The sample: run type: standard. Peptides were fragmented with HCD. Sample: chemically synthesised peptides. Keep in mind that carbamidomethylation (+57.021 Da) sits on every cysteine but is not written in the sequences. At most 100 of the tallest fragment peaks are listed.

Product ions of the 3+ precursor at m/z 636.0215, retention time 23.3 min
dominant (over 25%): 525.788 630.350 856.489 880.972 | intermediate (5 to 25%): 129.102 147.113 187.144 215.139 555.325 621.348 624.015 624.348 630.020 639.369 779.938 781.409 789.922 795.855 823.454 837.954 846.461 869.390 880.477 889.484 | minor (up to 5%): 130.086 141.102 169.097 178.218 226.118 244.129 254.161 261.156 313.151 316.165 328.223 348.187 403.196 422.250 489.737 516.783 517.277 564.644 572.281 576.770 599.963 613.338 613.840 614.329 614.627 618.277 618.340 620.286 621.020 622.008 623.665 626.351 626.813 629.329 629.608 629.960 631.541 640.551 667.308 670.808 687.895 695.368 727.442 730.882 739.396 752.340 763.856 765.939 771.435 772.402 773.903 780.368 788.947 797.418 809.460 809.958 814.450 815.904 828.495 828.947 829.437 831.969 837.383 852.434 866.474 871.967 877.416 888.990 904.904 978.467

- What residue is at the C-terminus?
  K, lysine.

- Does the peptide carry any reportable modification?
  No, there is none to report.

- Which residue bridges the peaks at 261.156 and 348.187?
  The gap amounts to 87.031; the matching residue is serine (S) at residue mass 87.032.

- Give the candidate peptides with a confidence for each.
  TLLTAAREPRPAPPSSNK, 0.95

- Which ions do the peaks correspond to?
  m/z 147.113: y1 +K
m/z 261.156: y2 +N
m/z 348.187: y3 +S
m/z 629.329: y6 +PPS
m/z 797.418: y8 +PA
m/z 525.788: y10++ +PR
m/z 739.396: y14++
m/z 789.922: y15++ +T
m/z 846.461: y16++ +L
m/z 564.644: y16+++
m/z 215.139: b2 +TL
m/z 328.223: b3 +L
m/z 727.442: b7
m/z 856.489: b8 +E
m/z 555.325: b10++ +PR
m/z 639.369: b12++ +PA
m/z 687.895: b13++ +P
m/z 779.938: b15++ +PS
m/z 823.454: b16++ +S
m/z 880.477: b17++ +N
m/z 129.102: y1-H2O
m/z 130.086: y1-NH3
m/z 244.129: y2-NH3
m/z 516.783: y10-H2O++
m/z 517.277: y10-NH3++
m/z 695.368: y13-NH3++
m/z 730.882: y14-NH3++
m/z 781.409: y15-NH3++
m/z 837.954: y16-NH3++
m/z 814.450: b16-H2O++
m/z 871.967: b17-NH3++
m/z 187.144: a2
m/z 828.495: a8
m/z 630.020: precursor-H2O+++
m/z 630.350: precursor-NH3+++
m/z 141.102: int(PA-CO)
m/z 169.097: int(PA)
m/z 254.161: int(PR)
m/z 422.250: int(PRPA)
m/z 880.972: b17++ isotope